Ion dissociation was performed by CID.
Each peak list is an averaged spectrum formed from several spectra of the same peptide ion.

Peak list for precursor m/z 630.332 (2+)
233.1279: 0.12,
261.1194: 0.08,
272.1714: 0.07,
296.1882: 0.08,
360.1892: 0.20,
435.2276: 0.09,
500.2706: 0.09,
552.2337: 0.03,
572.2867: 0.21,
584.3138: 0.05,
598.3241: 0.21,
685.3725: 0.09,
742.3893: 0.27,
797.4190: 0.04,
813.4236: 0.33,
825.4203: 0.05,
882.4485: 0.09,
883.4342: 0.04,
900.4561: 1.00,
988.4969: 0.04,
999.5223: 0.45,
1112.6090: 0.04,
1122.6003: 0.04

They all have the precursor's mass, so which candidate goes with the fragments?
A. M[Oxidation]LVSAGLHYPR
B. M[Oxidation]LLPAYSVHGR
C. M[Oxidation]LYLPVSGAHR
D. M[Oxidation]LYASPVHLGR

Answer: A, M[Oxidation]LVSAGLHYPR. Matched b and y fragment ions: 14 for A, 4 for B, 4 for C and 4 for D.

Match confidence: high, 99%
Peak annotations: a2 = 233.13 | b2 = 261.12 | y2 = 272.17 | b3-CH4SO = 296.19 | b3 = 360.19 | y3 = 435.23 | y9²⁺ = 500.27 | y4 = 572.29 | parent-CH4SO²⁺ = 598.32 | y5 = 685.37 | y6 = 742.39 | a8 = 797.42 | y7 = 813.42 | b8 = 825.42 | y8-H2O = 882.45 | y8-NH3 = 883.43 | y8 = 900.46 | b9 = 988.50 | y9 = 999.52 | y10 = 1112.61